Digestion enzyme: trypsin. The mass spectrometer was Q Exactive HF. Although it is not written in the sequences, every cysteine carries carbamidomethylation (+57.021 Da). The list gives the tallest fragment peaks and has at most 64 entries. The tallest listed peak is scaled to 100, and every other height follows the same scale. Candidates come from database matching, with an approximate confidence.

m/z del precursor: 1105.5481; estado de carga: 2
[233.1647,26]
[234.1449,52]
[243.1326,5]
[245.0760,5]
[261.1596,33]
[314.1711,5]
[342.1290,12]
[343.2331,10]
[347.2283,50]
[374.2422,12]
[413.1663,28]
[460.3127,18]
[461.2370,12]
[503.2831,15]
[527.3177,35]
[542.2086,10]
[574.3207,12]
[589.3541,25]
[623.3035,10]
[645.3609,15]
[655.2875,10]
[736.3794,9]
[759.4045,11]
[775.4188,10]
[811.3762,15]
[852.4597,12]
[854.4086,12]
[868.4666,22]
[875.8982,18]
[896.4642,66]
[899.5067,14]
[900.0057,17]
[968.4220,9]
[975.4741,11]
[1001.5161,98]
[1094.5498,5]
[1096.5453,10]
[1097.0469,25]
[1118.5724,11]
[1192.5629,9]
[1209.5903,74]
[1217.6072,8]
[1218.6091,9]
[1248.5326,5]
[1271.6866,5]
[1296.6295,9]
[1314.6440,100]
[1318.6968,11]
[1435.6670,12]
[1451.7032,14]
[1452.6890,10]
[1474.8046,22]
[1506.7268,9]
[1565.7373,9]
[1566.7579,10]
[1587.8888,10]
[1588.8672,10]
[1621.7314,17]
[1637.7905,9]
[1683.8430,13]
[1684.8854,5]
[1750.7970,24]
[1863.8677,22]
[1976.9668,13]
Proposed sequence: no reliable match